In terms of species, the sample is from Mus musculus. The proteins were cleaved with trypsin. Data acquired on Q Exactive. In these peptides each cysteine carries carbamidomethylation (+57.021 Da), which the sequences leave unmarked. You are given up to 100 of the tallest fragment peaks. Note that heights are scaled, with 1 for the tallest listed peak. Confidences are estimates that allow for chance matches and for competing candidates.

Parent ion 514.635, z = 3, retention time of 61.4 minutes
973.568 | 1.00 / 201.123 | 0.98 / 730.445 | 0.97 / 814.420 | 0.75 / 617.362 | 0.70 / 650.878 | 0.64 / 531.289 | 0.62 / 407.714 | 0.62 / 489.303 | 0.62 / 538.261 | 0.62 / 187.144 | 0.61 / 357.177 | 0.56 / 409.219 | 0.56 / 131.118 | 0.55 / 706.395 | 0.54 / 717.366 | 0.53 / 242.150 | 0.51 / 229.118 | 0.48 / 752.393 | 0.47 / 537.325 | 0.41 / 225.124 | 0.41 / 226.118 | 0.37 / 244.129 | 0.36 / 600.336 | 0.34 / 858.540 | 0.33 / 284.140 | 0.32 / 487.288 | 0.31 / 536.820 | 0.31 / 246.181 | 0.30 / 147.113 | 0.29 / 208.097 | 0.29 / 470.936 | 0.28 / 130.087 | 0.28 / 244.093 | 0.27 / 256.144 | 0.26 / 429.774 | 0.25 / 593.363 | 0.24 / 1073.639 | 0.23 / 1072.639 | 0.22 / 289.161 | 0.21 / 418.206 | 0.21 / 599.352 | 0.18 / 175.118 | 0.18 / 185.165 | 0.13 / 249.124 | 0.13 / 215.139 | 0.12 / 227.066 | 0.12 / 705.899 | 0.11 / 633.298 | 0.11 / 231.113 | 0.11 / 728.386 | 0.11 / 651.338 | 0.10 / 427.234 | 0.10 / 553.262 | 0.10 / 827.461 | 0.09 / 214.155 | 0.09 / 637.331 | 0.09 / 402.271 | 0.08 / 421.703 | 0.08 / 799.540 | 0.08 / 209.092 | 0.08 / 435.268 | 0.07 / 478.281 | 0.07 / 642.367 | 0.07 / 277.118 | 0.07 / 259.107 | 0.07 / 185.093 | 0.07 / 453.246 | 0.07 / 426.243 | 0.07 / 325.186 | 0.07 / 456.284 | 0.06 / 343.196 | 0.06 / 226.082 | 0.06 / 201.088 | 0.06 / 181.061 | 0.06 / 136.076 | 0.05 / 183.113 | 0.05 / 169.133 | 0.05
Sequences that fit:
1) LQDLVDKLQSK(+27.99)VK [very likely, 90%]
Calculated mass: 1540.8825 Da | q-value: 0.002 | Organism: Mus musculus | Stretches of unproven order: L1-Q2
Peak labels: 130.09: y1-NH3+; 147.11: y1+; 201.12: internal DL-CO; 214.16: a2+; 225.12: b2-NH3+; 229.12: internal DL; 242.15: b2+; 244.09: internal QD; 244.13: internal DK; 246.18: y2+; 343.20: internal VDK; 357.18: b3+; 402.27: y3+; 429.77: y7++; 456.28: internal LVDK; 478.28: y8-H2O++; 487.29: y8++; 489.30: y4+; 536.82: y9++; 537.33: y9++ isotope; 593.36: y10++; 599.35: y5-H2O+; 600.34: y5-NH3+; 617.36: y5+; 642.37: y11-NH3++; 650.88: y11++; 705.90: y12-H2O++; 706.40: y12-NH3++; 730.45: y6+; 858.54: y7+; 973.57: y8+; 1072.64: y9+; 1073.64: y9+ isotope